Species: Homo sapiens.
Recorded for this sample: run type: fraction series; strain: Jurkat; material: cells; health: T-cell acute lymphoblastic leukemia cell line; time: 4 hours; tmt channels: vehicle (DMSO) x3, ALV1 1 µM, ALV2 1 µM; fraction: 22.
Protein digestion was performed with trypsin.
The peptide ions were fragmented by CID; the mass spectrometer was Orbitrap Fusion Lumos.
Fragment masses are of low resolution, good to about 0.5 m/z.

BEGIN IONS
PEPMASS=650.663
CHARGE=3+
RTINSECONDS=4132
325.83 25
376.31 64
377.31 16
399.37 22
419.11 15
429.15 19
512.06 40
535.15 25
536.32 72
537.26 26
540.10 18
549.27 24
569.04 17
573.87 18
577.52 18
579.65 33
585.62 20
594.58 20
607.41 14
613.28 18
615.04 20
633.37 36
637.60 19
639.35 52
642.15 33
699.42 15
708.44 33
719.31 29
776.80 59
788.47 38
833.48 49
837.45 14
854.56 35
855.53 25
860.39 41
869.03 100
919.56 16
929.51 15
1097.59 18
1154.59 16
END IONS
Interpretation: LTALDYHNPAGFNC(cam)K(tmt)
Probability correct: 99%
Modifications: carbamidomethylation on C14 and a TMT 6/10/11-plex tag on K15 | Molecular formula: C84[13C]4H133N22[15N]O25S | Calculated mass: 1948.9668 Da | Share of listed intensity explained: 49% | Bonds covered: 12 of 14 | Protein: RNA transcription, translation and transport factor protein (RTRAF, Q9Y224) | Residues: 6-20 | Residues the ladder does not order: A3-L4, P9-A10
Ion assignments: {"376.31": "y1", "536.32": "y2", "325.83": "y3(2+)", "854.56": "y5", "512.06": "y7(2+)", "569.04": "y8(2+)", "637.60": "y9(2+)", "719.31": "y10(2+)", "776.80": "y11(2+)", "579.65": "y13(3+)", "613.28": "y14(3+)", "549.27": "b10(2+)", "577.52": "b11(2+)", "837.45": "y5-NH3", "540.10": "b10-H2O(2+)", "642.15": "b12-H2O(2+)", "399.37": "b4 or y4(2+)", "377.31": "y1 M+1", "537.26": "y2 M+1"}